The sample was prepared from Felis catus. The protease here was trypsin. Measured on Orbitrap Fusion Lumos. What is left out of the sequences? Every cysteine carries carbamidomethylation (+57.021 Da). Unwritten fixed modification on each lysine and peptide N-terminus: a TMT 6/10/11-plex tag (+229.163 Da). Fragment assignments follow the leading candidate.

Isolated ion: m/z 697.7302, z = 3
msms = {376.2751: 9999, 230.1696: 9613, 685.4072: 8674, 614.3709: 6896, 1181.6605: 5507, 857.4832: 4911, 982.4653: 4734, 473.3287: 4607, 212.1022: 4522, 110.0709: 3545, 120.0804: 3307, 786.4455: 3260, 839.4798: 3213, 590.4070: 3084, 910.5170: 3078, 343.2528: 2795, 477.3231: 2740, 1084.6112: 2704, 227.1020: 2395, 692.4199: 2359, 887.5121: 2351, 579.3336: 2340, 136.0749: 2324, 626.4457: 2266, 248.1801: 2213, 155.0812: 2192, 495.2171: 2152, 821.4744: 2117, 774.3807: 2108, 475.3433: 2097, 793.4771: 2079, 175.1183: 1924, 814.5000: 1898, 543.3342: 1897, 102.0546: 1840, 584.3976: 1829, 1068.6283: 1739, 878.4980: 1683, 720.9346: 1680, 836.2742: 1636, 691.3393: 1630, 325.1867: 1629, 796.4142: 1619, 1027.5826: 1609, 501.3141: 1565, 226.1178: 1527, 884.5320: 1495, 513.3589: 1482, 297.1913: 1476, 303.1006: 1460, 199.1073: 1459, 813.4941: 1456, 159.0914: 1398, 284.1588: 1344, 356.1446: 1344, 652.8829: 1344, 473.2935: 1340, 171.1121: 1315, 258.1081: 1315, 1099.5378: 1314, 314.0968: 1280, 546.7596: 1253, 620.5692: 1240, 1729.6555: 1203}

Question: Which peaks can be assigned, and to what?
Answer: y1+ 175.1183, y7+ 786.4455, y8+ 857.4832, y10+ 1027.5826, y11+ 1084.6112, y12+ 1181.6605, b1+ 343.2528, b3+ 543.3342, b4+ 614.3709, b5+ 685.4072, b7+ 839.4798, b8+ 910.5170, b7-H2O+ 821.4744, int(PGG) 212.1022, int(APG) 226.1178, int(PGGL) 325.1867, immonium E 102.0546, cleaved tag 230.1696

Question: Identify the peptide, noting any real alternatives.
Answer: LEAAAPGAPGGLAGQLEALR - 99%

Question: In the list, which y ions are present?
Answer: y1, y7, y8, y10, y11 and y12.

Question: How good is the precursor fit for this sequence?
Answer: Error in ppm: 0.0 (calculated m/z 697.7302).

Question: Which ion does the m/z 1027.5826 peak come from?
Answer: The peak at m/z 1027.5826 comes from y10+, that is, the last 10 residues (GLAGQLEALR), charge 1+.